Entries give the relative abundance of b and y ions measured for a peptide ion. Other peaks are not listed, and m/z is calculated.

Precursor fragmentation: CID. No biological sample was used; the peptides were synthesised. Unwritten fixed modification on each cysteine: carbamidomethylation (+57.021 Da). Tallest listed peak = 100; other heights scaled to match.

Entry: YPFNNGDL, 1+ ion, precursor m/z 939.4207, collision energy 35
408.192	9	b3
418.193	2	y4
522.235	15	b4
532.236	12	y5
636.278	21	b5
679.305	12	y6
693.299	7	b6
776.357	39	y7
808.326	100	b7

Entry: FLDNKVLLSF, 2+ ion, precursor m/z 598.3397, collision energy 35
253.118	58	y2
261.160	15	b2
366.202	16	y3
376.187	5	b3
410.750	19	y7^2
415.742	4	b7^2
468.263	4	y8^2
472.284	9	b8^2
479.286	12	y4
490.230	6	b4
515.800	100	b9^2
524.805	15	y9^2
578.355	10	y5
618.325	6	b5
706.450	5	y6
717.393	14	b6
820.493	6	y7
830.477	42	b7
935.520	51	y8
943.561	90	b8
1030.593	30	b9
1048.604	3	y9

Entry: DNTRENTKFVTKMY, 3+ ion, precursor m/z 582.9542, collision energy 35
182.081	6	y1
230.077	10	b2
313.122	11	y2
394.704	2	y6^2
416.183	1	b7^2
441.217	8	y3
458.752	8	y7^2
480.231	2	b8^2
487.226	6	b4
509.276	3	y8^2
542.264	14	y4
553.765	14	b9^2
566.297	6	y9^2
603.299	10	b10^2
616.269	7	b5
630.818	2	y10^2
641.333	19	y5
653.823	6	b11^2
708.869	11	y11^2
717.870	100	b12^2
730.311	15	b6
759.393	5	y12^2
783.391	48	b13^2
788.401	43	y6
831.359	29	b7
916.496	2	y7
959.454	11	b8
1106.522	1	b9
1205.591	3	b10

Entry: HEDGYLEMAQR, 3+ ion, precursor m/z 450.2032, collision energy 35
175.119	13	y1
187.611	2	y3^2
253.131	27	y4^2
267.109	1	b2
301.614	2	b5^2
303.178	30	y2
317.652	22	y5^2
358.156	60	b6^2
374.215	100	y3
422.677	69	b7^2
439.157	36	b4
488.197	51	b8^2
505.255	86	y4
523.716	52	b9^2
587.745	7	b10^2
602.221	80	b5
634.298	53	y5
715.305	46	b6
747.382	3	y6
844.347	53	b7
975.388	3	b8

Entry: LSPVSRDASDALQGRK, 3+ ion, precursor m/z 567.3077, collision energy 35
201.123	3	b2
336.711	16	y6^2
360.235	8	y3
473.259	11	y9^2
488.294	13	y4
550.273	8	b11^2
601.378	5	y5
652.339	5	y12^2
672.415	5	y6
701.873	8	y13^2
750.400	100	y14^2
755.405	3	b7
777.405	5	b15^2
793.916	13	y15^2
1028.501	5	b10

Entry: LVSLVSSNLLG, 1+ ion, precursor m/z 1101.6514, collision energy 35
512.344	2	b5
590.314	2	y6
686.408	1	b7
689.383	2	y7
800.451	4	b8
802.467	1	y8
889.499	2	y9
913.535	44	b9
1026.619	100	b10

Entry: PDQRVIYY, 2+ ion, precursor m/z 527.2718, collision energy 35
182.081	16	y1
213.087	6	b2
249.127	6	b4^2
298.661	6	b5^2
341.146	10	b3
345.145	60	y2
355.203	21	b6^2
436.735	77	b7^2
458.229	3	y3
497.247	11	b4
596.315	17	b5
709.399	100	b6
713.398	3	y5
841.457	9	y6
872.462	33	b7
956.484	5	y7

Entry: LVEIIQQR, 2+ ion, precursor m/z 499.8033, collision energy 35
175.119	9	y1
213.160	39	b2
272.664	3	y4^2
303.178	20	y2
329.206	8	y5^2
342.202	27	b3
393.727	15	y6^2
431.236	45	y3
443.261	8	y7^2
455.286	32	b4
544.320	50	y4
568.370	19	b5
657.404	41	y5
696.429	9	b6
786.447	100	y6
824.488	6	b7
885.515	1	y7

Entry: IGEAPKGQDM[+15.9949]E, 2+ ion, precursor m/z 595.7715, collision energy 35
171.113	2	b2
295.096	10	y2
300.155	7	b3
371.193	28	b4
410.123	8	y3
410.679	7	y7^2
446.197	3	y8^2
448.727	5	b9^2
468.245	3	b5
510.719	7	y9^2
522.245	68	b10^2
538.181	4	y4
539.229	23	y10^2
653.362	2	b7
723.298	4	y6
781.420	15	b8
820.351	100	y7
891.388	26	y8
896.447	20	b9
1020.430	4	y9
1043.483	5	b10
1077.452	8	y10